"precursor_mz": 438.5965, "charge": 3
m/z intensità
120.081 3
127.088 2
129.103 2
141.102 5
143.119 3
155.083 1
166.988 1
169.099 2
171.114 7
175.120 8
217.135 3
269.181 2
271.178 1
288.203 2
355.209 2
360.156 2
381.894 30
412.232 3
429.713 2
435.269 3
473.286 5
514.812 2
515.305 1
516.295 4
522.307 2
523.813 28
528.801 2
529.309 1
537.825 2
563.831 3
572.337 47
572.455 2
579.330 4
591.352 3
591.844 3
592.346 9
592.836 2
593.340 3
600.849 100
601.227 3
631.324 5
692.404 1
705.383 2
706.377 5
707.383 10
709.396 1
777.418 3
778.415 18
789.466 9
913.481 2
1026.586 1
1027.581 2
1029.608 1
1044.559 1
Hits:
1. LGPTRPLGSFLR [0.99]
Mods: none
Formula: C60H100N18O15
Explained intensity: 74%
Bond coverage: 11 of 11
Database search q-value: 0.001
From protein: Indole-3-glycerol phosphate synthase (trpC, A0A1M6HGS7)
Residues: 33-44
Specificity: one end was not made by the enzyme
Residues the ladder does not order: none
Labelled peaks:
120.08: imm. F
127.09: int. GP-CO
143.12: a(2)
155.08: int. GP
171.11: b(2)
175.12: y(1)
271.18: y(2)-NH3
288.20: y(2)
355.21: int. PTR
381.89: y(10)^3+
412.23: int. GPTR
435.27: y(3)
473.29: y(8)^2+
514.81: y(9)-H2O^2+
515.31: y(9)-NH3^2+
522.31: y(4)
523.81: y(9)^2+
563.83: y(10)-NH3^2+
572.34: y(10)^2+
579.33: y(5)
591.84: y(11)-H2O^2+
600.85: y(11)^2+
692.40: y(6)
789.47: y(7)
1026.59: b(10)
1027.58: b(10) isotope

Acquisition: The sample was obtained from Desulfofundulus sp. TPOSR. Experimental condition: strain: TPOSR (DSM 110707); genome: GCF_011393055.1; material: cells; treatment: lactate (20 mM) as electron donor; time: mid-exponential phase. Proteins were cut into peptides with trypsin. The measurements used Orbitrap Exploris 480 as the mass spectrometer and HCD for fragmentation.